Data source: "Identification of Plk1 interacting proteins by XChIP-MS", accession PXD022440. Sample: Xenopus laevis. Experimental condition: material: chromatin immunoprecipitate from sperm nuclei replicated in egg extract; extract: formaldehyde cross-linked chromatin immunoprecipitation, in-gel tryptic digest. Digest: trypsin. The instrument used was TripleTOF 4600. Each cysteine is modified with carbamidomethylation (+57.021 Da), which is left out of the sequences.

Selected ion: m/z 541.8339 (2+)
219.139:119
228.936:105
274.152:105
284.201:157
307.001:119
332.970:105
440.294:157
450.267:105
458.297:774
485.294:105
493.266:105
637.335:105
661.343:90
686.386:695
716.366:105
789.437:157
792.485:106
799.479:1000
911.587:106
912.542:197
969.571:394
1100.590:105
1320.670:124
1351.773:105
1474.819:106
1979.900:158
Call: LGILNNPTIK
ID confidence: very strong
Elemental formula: C49H87N13O14 | Theoretical neutral mass: 1081.6495 Da | Explained intensity: 63% | Backbone bonds with an ion: 5 of 9
Ions assigned: 458.297: y4 | 686.386: y6 | 799.479: y7 | 912.542: y8 | 969.571: y9 | 485.294: y9++ | 284.201: b3 | 440.294: y4-H2O